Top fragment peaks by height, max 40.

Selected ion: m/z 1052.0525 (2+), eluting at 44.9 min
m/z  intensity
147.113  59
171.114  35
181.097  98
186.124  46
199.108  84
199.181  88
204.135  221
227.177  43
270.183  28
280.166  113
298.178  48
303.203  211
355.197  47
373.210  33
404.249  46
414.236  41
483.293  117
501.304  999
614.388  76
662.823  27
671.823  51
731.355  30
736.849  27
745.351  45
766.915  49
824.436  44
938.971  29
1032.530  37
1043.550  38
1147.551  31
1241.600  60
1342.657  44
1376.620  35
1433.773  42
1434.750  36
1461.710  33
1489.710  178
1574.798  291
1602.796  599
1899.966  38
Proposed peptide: LINDDVWNRDTFIPTVGK (99%)
Molecular formula: C95H147N25O29; Mass error: +5.1 ppm; Matched intensity: 93%; Backbone bonds with an ion: 12 of 17; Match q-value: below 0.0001; Precursor neutral mass: 2102.090 Da; Residues whose order the peaks leave open: N3-D4, W7-D10
Peaks accounted for: 501.304 (y5) | 1602.796 (b13) | 1574.798 (a13) | 204.135 (y2) | 303.203 (y3) | 1489.710 (b12) | 483.293 (y5-H2O) | 280.166 (internal PTV-H2O) | 181.097 (internal PT-H2O) | 199.181 (a2) | 199.108 (internal PT) | 614.388 (y6) | 1241.600 (b10) | 147.113 (y1) | 671.823 (b11(2+)) | 766.915 (y13(2+)) | 298.178 (internal PTV) | 355.197 (internal PTVG) | 404.249 (y4) | 186.124 (y2-H2O) | 745.351 (b12(2+)) | 1342.657 (b11) | 824.436 (y14(2+)) | 227.177 (b2) | 1433.773 (y12) | 1899.966 (b16) | 171.114 (internal PT-CO) | 1461.710 (a12) | 938.971 (y16(2+)) | 662.823 (b11-H2O(2+)) | 736.849 (b12-NH3(2+))

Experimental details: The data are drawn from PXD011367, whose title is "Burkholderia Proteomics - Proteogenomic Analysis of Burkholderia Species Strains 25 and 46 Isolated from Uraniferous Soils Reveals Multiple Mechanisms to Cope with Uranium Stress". Biological source: Burkholderia sp. H5.7(2011). The digestion used trypsin. The experiment used Q Exactive as its mass spectrometer.